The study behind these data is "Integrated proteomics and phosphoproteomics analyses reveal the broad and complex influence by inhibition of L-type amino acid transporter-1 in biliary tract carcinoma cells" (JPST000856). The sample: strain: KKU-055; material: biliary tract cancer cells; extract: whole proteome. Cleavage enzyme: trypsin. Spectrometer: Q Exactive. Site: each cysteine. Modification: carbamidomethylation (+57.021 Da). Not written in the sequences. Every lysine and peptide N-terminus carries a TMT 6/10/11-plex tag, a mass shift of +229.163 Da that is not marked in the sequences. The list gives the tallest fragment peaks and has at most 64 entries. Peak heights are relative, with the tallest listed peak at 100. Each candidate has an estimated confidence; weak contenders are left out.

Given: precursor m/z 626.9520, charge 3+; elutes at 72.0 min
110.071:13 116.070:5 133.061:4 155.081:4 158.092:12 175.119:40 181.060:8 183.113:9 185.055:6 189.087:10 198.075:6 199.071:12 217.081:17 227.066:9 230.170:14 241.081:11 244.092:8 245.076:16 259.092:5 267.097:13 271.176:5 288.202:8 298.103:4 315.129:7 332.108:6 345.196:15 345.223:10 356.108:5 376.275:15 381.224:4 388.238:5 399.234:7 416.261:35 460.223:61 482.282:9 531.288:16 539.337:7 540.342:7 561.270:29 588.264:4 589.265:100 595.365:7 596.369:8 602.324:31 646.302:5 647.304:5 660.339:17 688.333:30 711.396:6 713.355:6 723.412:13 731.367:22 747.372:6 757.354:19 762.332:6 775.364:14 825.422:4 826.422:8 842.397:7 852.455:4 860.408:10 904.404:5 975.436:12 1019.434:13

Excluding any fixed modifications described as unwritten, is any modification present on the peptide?
No.

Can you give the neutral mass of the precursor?
Applying (m/z − 1.00728) × 3 yields 1877.834 Da.

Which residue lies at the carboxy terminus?
Arginine (R)

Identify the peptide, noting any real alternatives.
DDEVSEDEEADQLR
Match probability: 99%

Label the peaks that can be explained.
175.119 (y1 +R); 288.202 (y2 +L); 416.261 (y3 +Q); 531.288 (y4 +D); 602.324 (y5 +A); 731.367 (y6 +E); 860.408 (y7 +E); 975.436 (y8 +D); 345.196 (b1 +D); 460.223 (b2 +D); 589.265 (b3 +E); 688.333 (b4 +V); 775.364 (b5 +S); 904.404 (b6 +E); 1019.434 (b7 +D); 158.092 (y1-NH3); 271.176 (y2-NH3); 399.234 (y3-NH3); 713.355 (y6-H2O); 842.397 (y7-H2O); 757.354 (b5-H2O); 561.270 (a3); 660.339 (a4); 747.372 (a5); 189.087 (internal-SE-CO); 199.071 (internal-SE-H2O); 217.081 (internal-SE); 227.066 (internal-DE-H2O); 241.081 (internal-EE-H2O); 244.092 (internal-DQ); 245.076 (internal-DE); 259.092 (internal-EE); 315.129 (internal-ADQ); 332.108 (internal-SED); 230.170 (tag ion)

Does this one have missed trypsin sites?
None present.